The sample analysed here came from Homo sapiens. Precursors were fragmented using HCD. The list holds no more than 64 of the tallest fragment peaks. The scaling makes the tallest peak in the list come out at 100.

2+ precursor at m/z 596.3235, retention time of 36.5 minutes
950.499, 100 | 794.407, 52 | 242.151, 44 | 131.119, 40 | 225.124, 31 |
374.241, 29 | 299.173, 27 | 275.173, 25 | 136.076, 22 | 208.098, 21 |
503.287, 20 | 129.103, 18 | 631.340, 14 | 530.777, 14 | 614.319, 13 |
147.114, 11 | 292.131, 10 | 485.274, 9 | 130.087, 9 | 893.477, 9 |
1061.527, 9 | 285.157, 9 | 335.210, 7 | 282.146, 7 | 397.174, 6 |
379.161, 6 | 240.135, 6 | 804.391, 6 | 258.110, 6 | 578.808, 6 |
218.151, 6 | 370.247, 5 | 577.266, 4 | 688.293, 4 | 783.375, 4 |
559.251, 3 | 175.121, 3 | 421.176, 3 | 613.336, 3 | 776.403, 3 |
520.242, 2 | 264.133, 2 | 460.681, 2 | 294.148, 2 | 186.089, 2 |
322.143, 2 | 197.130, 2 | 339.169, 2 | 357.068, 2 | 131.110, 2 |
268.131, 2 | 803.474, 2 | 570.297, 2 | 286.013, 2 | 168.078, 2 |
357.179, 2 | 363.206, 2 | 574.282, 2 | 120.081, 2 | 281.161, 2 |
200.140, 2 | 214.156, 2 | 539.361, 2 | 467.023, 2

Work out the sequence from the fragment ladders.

Precursor record: m/z 596.3235 | charge 2+ | neutral mass 1190.632 Da.

For the y series, read from the C-terminus and start from water plus a proton (19.018):
y1 147.114: +128.096 = K
y2 218.151: +71.037 = A
y3 275.173: +57.022 = G
y4 374.241: +99.068 = V
y5 503.287: +129.046 = E
y6 631.340: +128.053 = Q
y7 794.407: +163.067 = Y
y8 893.477: +99.070 = V
y9 950.499: +57.022 = G
Gap between the last y ion and the whole peptide (MH+): 241.14 = a gap that fits L/I + Q (order open)

Reading from the N-terminal end, the b series starts at a proton (1.007):
b2 242.151: +241.144 = a gap that fits L/I + Q (order open)
b3 299.173: +57.022 = G

Sequence with mass gaps: <gap 241.144>GVYQEVGAK.

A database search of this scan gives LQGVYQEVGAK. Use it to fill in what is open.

241.144: LQ, 241.143 by calculation
The peptide's calculated mass is 1190.630 Da.

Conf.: 0.99
Ion assignments: 129.103 y1-H2O, 130.087 y1-NH3, 136.076 immonium Y, 147.114 y1, 186.089 internal QG, 200.140 y2-H2O, 214.156 a2, 218.151 y2, 225.124 b2-NH3, 242.151 b2, 258.110 internal QE, 275.173 y3, 281.161 b3-H2O, 282.146 b3-NH3, 285.157 internal QGV, 292.131 internal YQ, 299.173 b3, 339.169 internal QEV-H2O, 357.179 internal QEV, 374.241 y4, 421.176 internal YQE, 485.274 y5-H2O, 503.287 y5, 520.242 internal VYQE, 530.777 y10-H2O(2+), 613.336 y6-H2O, 614.319 y6-NH3, 631.340 y6, 776.403 y7-H2O, 794.407 y7, 893.477 y8, 950.499 y9, 1061.527 y10-NH3